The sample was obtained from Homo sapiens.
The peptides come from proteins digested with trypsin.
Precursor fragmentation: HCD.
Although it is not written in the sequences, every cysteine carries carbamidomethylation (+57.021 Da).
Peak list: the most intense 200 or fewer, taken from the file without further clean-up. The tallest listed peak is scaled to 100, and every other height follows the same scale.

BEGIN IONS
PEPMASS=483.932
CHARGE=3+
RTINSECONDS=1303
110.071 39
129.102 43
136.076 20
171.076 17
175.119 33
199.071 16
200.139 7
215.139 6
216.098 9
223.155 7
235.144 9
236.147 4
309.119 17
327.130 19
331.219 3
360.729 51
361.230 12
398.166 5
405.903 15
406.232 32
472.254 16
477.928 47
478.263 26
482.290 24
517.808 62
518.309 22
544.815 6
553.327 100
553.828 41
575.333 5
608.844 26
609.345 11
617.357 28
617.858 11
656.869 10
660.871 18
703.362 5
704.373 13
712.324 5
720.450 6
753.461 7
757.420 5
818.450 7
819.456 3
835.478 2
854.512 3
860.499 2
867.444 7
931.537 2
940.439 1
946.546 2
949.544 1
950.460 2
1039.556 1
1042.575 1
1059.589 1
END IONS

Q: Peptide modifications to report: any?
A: No, there is none to report.

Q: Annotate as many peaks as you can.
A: 175.119 [y1] | 331.219 [y2] | 720.450 [y5] | 360.729 [y5 2+] | 835.478 [y6] | 482.290 [y7 2+] | 517.808 [y8 2+] | 553.327 [y9 2+] | 617.357 [y10 2+] | 660.871 [y11 2+] | 818.450 [y6-NH3] | 946.546 [y7-NH3] | 544.815 [y9-NH3 2+] | 608.844 [y10-NH3 2+] | 199.071 [b2-H2O] | 327.130 [b3-H2O] | 398.166 [b4-H2O] | 712.324 [b7-H2O] | 477.928 [prec-H2O 3+] | 200.139 [int. AK] | 216.098 [int. SQ] | 136.076 [imm Y] | 361.230 [y5 2+ isotope] | 478.263 [prec-H2O 3+ isotope] | 518.309 [y8 2+ isotope] | 553.828 [y9 2+ isotope] | 609.345 [y10-NH3 2+ isotope] | 617.858 [y10 2+ isotope] | 819.456 [y6-NH3 isotope]

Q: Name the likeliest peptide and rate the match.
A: ESQAAKDLLYRR, 0.99

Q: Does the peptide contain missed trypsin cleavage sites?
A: 2, after K6 and R11.